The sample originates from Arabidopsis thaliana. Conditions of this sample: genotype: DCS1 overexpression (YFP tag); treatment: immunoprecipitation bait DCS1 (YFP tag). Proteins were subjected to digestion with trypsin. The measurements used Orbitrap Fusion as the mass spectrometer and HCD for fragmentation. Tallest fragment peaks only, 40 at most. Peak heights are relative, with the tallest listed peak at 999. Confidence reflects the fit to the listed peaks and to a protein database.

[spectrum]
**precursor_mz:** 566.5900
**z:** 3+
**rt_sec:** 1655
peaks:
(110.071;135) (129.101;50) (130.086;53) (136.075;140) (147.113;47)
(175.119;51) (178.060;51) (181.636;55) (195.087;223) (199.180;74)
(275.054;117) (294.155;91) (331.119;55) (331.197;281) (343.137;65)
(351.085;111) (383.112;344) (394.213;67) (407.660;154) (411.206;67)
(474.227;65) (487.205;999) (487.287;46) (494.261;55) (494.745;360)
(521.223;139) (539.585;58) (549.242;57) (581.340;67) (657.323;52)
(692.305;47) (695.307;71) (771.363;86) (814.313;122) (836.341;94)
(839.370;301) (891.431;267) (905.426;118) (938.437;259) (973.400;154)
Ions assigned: 147.11 = y1 +K, 331.20 = y3 +PS, 494.26 = y4 +Y, 657.32 = y5 +Y, 771.36 = y6 +N, 343.14 = b5^2+, 814.31 = b6 +E, 407.66 = b6^2+, 521.22 = b8^2+ +IN, 129.10 = y1-H2O, 130.09 = y1-NH3, 487.21 = int. DEEI, 110.07 = Imm-H, 136.08 = Imm-Y
Possible sequences:
#1 M[Oxidation]HRDEEINYYPSK: 95%
Mods: oxidation on M1
Calculated monoisotopic mass: 1696.7515 Da
Error: -2.0 ppm
Explained intensity: 42%
Residues whose order the peaks leave open: M1-E5, P11-S12